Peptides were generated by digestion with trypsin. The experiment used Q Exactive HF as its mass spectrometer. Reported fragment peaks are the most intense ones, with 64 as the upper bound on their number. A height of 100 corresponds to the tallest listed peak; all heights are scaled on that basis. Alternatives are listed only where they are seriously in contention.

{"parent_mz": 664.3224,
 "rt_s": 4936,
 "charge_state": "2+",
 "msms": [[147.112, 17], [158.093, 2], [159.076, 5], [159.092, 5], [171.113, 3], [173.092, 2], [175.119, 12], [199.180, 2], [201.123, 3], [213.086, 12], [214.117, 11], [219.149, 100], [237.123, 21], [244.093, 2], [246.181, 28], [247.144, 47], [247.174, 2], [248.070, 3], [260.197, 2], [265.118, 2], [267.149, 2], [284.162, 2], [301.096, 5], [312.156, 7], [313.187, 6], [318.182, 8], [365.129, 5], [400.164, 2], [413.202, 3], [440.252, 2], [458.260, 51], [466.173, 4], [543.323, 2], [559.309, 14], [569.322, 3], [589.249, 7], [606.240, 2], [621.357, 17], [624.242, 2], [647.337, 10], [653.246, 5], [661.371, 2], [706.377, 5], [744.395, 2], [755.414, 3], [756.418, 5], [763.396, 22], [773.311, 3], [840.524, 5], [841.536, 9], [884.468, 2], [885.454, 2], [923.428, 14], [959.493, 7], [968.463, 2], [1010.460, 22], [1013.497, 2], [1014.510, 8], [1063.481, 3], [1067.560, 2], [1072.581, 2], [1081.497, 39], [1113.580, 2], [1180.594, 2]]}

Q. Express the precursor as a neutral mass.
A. A neutral mass of 1326.630 Da follows from (m/z − 1.00728) × 2.

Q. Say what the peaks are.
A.
  147.112 y1
  246.181 y2
  458.260 y4
  559.309 y5
  706.377 y6
  763.396 y7
  923.428 y8
  1010.460 y9
  1081.497 y10
  247.144 b2
  318.182 b3
  440.252 y4-H2O
  1063.481 y10-H2O
  219.149 a2
  159.076 int AS
  171.113 int VA
  213.086 int PD
  248.070 int SC(cam)
  312.156 int PDV
  365.129 int C(cam)GF
  413.202 int TPDV
  466.173 int C(cam)GFT

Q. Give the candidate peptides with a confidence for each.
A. FVASC(cam)GFTPDVK - 0.99

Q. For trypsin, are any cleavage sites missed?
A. Missed cleavages: none.

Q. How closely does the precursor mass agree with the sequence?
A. Taking 664.3212 as the calculated m/z, the error equals +1.8 ppm.

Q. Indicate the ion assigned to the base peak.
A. m/z: 219.149 | Ion: a2 | Description: the first 2 residues (FV), charge 1+, minus CO